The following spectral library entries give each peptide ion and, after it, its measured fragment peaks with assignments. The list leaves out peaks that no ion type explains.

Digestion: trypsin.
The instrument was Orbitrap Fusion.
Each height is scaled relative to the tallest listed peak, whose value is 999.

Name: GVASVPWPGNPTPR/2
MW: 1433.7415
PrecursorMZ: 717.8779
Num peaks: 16
129.102 111 a2
157.096 38 b2
175.118 27 y1
228.133 59 b3
256.143 40 int. PW-CO
284.139 89 int. PW
297.155 179 b4-H2O
315.165 57 b4
386.239 46 a5
396.224 135 b5-H2O
414.233 39 b5
470.271 38 y4
511.265 131 y9++
738.388 258 y7
924.470 35 y8
1021.519 999 y9
Conf.: high

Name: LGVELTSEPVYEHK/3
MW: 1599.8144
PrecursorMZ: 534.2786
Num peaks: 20
136.075 296 imm Y
143.118 122 a2
147.112 212 y1
169.134 122 int. PV-CO
171.112 163 b2
197.128 125 int. PV
215.139 179 int. LT
229.118 143 int. VE
284.171 180 y2
286.139 149 int. GVE
386.703 295 y6++
399.225 110 b4
545.264 125 y9++
545.770 146 y9++ isotope
576.279 307 y4
744.369 150 y13++
772.399 999 y6
901.436 109 y7
988.472 269 y8
1089.523 299 y9
Conf.: high

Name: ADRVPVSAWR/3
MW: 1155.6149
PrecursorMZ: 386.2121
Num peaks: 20
158.092 26 y1-NH3
159.076 27 a2
159.092 104 imm W
175.119 179 y1
221.622 23 b4++
270.150 496 b5++
343.172 237 b3
361.198 175 y2
414.246 128 a4
432.235 173 y3
442.240 512 b4
485.782 28 y8++
501.257 40 y4-H2O
502.243 35 y4-NH3
519.267 999 y4
543.295 48 y9++
610.365 86 a6
618.335 98 y5
638.360 71 b6
715.386 33 y6
Conf.: high